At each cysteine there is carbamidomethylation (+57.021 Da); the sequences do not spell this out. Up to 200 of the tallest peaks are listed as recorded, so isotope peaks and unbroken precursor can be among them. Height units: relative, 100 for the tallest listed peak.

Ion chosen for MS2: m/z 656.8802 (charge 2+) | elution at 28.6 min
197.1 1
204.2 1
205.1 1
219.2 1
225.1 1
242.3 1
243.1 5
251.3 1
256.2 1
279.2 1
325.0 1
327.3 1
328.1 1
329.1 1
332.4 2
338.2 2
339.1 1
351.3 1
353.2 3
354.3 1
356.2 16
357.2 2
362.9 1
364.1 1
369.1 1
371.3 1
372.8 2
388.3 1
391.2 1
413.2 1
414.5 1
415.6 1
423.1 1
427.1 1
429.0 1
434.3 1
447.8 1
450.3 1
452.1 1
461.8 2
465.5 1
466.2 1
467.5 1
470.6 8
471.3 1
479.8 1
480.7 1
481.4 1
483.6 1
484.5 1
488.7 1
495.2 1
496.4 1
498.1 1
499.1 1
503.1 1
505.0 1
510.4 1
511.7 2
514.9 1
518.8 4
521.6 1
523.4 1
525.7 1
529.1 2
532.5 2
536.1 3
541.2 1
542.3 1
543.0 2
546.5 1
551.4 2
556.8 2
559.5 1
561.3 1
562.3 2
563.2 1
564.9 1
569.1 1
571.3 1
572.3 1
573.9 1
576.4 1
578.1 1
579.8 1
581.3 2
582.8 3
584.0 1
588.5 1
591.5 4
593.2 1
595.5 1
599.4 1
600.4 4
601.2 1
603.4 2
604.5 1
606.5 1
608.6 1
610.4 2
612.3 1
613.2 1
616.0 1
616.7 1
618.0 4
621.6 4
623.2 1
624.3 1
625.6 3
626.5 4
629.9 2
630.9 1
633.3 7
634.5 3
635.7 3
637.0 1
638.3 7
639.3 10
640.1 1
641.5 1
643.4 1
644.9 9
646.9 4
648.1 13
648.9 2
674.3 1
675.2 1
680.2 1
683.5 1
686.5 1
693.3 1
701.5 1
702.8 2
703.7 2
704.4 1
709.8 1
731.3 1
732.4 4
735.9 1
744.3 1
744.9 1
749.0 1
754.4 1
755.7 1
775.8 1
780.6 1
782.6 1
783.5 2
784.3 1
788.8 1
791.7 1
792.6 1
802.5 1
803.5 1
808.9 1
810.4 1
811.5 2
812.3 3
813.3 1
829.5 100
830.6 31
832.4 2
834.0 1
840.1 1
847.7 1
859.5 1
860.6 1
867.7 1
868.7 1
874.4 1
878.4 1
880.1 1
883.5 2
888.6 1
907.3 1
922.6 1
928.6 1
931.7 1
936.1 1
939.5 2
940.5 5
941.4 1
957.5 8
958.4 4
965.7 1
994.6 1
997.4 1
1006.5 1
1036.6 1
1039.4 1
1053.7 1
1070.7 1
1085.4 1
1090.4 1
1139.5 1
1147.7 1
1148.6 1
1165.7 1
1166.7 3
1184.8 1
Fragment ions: y5 (532.5); y6 (633.3); y7 (732.4); y8 (829.5); y9 (957.5); y11 2+ (600.4); b2 (243.1); b3 (356.2); b5 (581.3); b11 (1166.7); y8-H2O (811.5); y9-H2O (939.5); y9-NH3 (940.5); precursor-H2O 2+ (648.1); b3 M+1 (357.2); y6 M+1 (634.5); y8 M+1 (830.6); y9-NH3 M+1 (941.4); y9 M+1 (958.4)
Call: [+42.0106]-AELQPVTSLKGK
Est. probability: 99%
Modified residues: acetylation on the N-terminus | Chemical formula: C58H101N15O19 | Precursor mass error: +4.6 ppm | Share of listed intensity explained: 50% | Source protein: aspartate carbamoyltransferase (Tb05.6E7.770, Q57U84) | Position in protein: 2-13 | Species: Trypanosoma brucei

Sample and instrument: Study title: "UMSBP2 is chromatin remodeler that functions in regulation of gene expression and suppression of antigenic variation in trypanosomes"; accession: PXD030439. Species: Trypanosoma brucei. Sample conditions: material: cell lysate; treatment: affinity pull-down with TbUMSBP2 bait; extract: high-salt eluate, SDS-PAGE gel band, tryptic digest. The protease here was trypsin. Acquisition details: instrument LTQ Orbitrap, fragmentation CID. Expect fragment mass errors of up to 0.5 m/z.